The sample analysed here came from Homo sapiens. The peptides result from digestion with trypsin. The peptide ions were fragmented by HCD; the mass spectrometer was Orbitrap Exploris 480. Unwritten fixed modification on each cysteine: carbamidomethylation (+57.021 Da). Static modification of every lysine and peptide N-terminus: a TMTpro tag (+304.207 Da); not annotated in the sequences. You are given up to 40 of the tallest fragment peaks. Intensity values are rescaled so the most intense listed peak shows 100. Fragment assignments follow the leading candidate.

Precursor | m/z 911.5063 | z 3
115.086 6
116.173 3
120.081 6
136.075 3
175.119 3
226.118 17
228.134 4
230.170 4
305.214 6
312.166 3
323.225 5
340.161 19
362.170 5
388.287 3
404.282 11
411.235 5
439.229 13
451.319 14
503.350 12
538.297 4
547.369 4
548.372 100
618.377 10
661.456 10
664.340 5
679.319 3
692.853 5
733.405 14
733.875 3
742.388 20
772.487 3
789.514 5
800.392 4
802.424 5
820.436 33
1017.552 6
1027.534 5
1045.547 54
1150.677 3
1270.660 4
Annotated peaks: 451.319: y1 | 548.372: y2 | 661.456: y3 | 789.514: y4 | 1150.677: y7 | 404.282: b1 | 503.350: b2 | 618.377: b3 | 733.405: b4 | 820.436: b5 | 1045.547: b7 | 1270.660: b9 | 772.487: y4-NH3 | 802.424: b5-H2O | 1027.534: b7-H2O | 1017.552: a7 | 226.118: int(PQ) | 228.134: int(VQ) | 340.161: int(PQN) | 362.170: int(VFD) | 439.229: int(PQNV) | 538.297: int(PQNVV) | 664.340: int(PQPQNV) | 120.081: F immonium | 305.214: whole tag
Ranked matches:
  VVN(deam)N(deam)SPQPQNVVFDVQIPK (confident)
Modifications: deamidation on N3 and deamidation on N4
Theoretical neutral mass: 2731.5042 Da
Mass error: -2.6 ppm
Explained intensity: 83%
Bonds covered: 12 of 18
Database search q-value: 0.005